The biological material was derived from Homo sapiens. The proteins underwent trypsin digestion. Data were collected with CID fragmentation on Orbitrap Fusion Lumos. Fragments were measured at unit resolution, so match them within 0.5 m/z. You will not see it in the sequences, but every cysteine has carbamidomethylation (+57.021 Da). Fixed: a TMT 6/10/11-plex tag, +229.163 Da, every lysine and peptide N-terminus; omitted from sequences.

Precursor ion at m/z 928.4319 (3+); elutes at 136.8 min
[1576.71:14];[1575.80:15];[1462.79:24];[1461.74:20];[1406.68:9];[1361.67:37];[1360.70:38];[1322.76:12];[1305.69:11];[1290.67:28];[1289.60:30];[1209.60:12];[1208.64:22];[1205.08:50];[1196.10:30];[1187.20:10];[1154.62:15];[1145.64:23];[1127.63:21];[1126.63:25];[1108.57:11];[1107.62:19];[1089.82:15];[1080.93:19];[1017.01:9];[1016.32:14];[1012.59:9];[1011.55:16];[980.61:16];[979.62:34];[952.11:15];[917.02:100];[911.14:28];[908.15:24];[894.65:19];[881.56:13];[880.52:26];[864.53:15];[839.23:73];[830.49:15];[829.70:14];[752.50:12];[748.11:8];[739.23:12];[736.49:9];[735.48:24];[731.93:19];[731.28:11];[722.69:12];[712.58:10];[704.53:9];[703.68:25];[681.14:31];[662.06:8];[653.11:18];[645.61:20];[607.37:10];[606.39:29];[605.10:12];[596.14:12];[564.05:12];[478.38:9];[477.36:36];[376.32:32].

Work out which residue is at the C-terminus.
That is lysine (K).

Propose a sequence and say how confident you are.
YDMLQMDYATNTQDEEETK (0.99)

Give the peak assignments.
376.32 is y1, 477.36 is y2, 478.38 is y2+i, 605.10 is y8²⁺, 606.39 is y3, 607.37 is y3+i, 662.06 is y9²⁺, 681.14 is b9²⁺, 712.58 is y10²⁺, 731.28 is b10²⁺, 735.48 is y4, 736.49 is y4+i, 748.11 is y11²⁺, 752.50 is b4, 829.70 is y12²⁺, 839.23 is b12²⁺, 864.53 is y5, 880.52 is b5, 881.56 is b5+i, 979.62 is y6, 980.61 is y6+i, 1011.55 is b6, 1012.59 is b6+i, 1089.82 is b16²⁺, 1107.62 is y7, 1126.63 is b7, 1127.63 is b7+i, 1187.20 is y18-H2O²⁺, 1196.10 is y18²⁺, 1208.64 is y8, 1209.60 is y8+i, 1289.60 is b8, 1290.67 is b8+i, 1305.69 is y9-NH3, 1322.76 is y9, 1360.70 is b9, 1361.67 is b9+i, 1406.68 is y10-NH3, 1461.74 is b10, 1575.80 is b11, 1576.71 is b11+i

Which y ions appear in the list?
y1, y2, y3, y4, y5, y6, y7, y8, y9, y10, y11, y12 and y18.

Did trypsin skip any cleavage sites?
Zero missed sites.